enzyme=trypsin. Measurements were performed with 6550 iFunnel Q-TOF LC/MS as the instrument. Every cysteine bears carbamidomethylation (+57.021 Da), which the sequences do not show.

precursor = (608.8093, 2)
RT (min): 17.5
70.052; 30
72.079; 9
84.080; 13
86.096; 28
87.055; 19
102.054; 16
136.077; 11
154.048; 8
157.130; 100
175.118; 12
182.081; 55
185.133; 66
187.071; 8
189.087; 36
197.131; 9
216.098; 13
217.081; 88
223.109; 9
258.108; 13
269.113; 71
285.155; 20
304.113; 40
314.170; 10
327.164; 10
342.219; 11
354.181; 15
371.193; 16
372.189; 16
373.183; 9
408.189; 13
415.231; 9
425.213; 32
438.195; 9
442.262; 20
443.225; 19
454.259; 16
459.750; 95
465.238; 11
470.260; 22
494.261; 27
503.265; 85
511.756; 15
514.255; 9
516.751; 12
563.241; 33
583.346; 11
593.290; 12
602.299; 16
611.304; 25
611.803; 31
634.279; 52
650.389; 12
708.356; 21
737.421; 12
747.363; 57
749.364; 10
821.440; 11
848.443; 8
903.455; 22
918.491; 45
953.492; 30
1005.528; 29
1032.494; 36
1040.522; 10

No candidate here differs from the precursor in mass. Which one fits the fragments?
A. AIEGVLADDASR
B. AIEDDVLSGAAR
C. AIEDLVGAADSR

AIEGVLADDASR, choice A.

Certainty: high
Peaks accounted for: 72.08 immonium V; 86.10 immonium L/I; 102.05 immonium E; 175.12 y1; 314.17 b3; 371.19 b4; 442.26 a5; 443.23 y9-H2O++; 470.26 b5; 516.75 y10++; 563.24 y5; 583.35 b6; 634.28 y6; 747.36 y7; 903.46 y9; 1032.49 y10